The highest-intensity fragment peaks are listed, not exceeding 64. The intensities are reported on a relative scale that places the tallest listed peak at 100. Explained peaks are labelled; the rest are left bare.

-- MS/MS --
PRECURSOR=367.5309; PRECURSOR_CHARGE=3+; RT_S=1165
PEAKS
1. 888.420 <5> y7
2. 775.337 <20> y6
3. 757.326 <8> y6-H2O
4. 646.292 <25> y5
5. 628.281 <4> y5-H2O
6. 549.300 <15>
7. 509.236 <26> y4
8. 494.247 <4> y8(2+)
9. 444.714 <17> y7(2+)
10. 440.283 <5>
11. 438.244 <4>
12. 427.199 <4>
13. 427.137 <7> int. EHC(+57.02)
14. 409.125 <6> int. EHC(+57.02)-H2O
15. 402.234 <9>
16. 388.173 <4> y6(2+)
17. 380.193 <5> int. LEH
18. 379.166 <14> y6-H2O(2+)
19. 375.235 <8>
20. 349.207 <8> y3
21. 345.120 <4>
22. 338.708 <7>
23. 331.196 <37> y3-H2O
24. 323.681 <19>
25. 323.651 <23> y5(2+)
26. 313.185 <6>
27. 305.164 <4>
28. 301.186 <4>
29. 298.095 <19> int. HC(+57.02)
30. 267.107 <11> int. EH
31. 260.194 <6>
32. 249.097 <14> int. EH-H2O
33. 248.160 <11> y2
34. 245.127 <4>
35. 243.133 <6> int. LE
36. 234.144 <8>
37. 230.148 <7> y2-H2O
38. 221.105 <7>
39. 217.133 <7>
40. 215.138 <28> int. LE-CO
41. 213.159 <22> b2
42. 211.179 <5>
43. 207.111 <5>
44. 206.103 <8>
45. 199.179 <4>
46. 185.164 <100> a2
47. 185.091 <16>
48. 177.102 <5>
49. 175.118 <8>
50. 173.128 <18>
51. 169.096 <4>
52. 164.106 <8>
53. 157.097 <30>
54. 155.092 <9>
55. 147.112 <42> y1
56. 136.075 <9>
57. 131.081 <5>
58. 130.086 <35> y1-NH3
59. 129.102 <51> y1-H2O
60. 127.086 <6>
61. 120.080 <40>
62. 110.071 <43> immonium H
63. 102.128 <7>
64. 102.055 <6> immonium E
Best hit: IVLEHC(+57.02)TTK
Estimated confidence: firm, 99%
Modifications: carbamidomethylation on C6
Precursor mass error: +1.2 ppm
Share of listed intensity explained: 66%
Cleavages seen: 8 of 8
Measured neutral mass: 1099.571 Da

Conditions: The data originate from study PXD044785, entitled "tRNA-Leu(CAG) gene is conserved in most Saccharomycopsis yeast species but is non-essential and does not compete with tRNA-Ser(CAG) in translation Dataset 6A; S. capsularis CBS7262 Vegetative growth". Sample organism: Saccharomycopsis capsularis. Experimental condition: strain: CBS7262; material: cells; time: vegetative growth, 3 days; medium: YPD agar. Enzyme used for proteolysis: trypsin. Measured on Q Exactive (HCD).